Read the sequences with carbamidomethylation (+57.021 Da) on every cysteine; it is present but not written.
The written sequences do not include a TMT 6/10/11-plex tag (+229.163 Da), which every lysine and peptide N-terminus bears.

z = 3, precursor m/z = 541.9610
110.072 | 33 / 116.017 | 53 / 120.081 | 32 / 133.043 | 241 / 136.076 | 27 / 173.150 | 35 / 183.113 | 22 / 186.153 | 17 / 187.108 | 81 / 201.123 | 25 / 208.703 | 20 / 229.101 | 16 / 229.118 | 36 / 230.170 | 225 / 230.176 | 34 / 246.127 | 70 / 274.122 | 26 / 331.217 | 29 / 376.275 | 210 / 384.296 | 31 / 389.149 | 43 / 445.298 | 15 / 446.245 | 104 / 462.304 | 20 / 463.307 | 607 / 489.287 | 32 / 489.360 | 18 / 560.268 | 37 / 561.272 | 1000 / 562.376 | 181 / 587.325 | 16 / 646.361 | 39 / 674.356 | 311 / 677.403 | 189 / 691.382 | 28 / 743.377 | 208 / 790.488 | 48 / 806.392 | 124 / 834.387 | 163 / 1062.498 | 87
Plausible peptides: {"TDDLCLDVSK": "99%"}
Theoretical neutral mass: 1622.8591 Da
Error: +1.3 ppm
Intensity explained: 85%
Observed mass: 1622.861 Da
Fragment assignments: y1+ (376.28), y2+ (463.31), y3+ (562.38), y4+ (677.40), y5+ (790.49), b1+ (331.22), b2+ (446.25), b3+ (561.27), b4+ (674.36), b5+ (834.39), b7+ (1062.50), y2-H2O+ (445.30), a4+ (646.36), a5+ (806.39), internal-VS (187.11), internal-DL-CO (201.12), internal-DL (229.12), internal-LC-CO (246.13), internal-LC (274.12), internal-DLC (389.15), imm(C(cam)) (133.04), tag ion (230.17)

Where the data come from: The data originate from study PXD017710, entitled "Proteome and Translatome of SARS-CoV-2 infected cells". Sample source (organism): Homo sapiens. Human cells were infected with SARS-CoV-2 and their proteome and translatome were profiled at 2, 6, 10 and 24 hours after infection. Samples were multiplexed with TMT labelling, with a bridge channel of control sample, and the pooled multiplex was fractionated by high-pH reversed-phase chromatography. The sample: run type: fraction series; material: cells; fraction: 3. Proteins were proteolysed with trypsin. MS instrument: Q Exactive HF | fragmentation: HCD.